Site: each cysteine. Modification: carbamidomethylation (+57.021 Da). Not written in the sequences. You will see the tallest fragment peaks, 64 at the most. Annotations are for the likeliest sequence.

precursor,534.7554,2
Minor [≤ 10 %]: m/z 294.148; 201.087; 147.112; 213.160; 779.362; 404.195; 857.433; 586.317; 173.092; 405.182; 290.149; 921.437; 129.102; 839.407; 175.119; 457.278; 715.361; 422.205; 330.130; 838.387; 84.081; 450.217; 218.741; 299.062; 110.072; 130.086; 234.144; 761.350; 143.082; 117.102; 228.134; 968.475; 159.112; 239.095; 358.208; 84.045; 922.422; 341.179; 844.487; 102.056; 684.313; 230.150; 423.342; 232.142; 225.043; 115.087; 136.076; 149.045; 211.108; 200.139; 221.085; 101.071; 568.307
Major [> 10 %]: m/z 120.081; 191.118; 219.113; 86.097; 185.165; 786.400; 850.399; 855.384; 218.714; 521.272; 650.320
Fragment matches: 120.081 [imm F] | 191.118 [a2] | 219.113 [b2] | 786.400 [y7-CH4SO] | 850.399 [y7] | 521.272 [y4] | 650.320 [y5] | 294.148 [y2] | 201.087 [internal AE] | 147.112 [y1] | 779.362 [y6] | 404.195 [y3-H2O] | 857.433 [y8-CH4SO] | 586.317 [y5-CH4SO] | 173.092 [internal AE-CO] | 405.182 [y3-NH3] | 290.149 [b3] | 921.437 [y8] | 129.102 [y1-H2O] | 457.278 [y4-CH4SO] | 715.361 [y6-CH4SO] | 422.205 [y3] | 330.130 [internal AEE] | 84.081 [imm K-NH3] | 130.086 [y1-NH3] | 761.350 [y6-H2O] | 143.082 [internal AA] | 228.134 [internal VQ] | 358.208 [y3-CH4SO] | 84.045 [imm E-H2O] | 102.056 [imm E] | 230.150 [y2-CH4SO] | 115.087 [internal AA-CO] | 200.139 [internal VQ-CO] | 101.071 [imm Q]
Leading candidate: FAAEEVQM[+15.9949]K
Chance of being right: 99%
Runners-up: none
Mass error: +0.5 ppm
Intensity explained: 72%
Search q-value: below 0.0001
Precursor neutral mass: 1067.496 Da

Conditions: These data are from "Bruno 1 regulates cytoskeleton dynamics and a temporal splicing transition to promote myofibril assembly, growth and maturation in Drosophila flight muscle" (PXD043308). Origin (species): Drosophila melanogaster. Sample details: material: flight muscle. The enzyme used for digestion was trypsin. Instrument and fragmentation method: Q Exactive HF, HCD.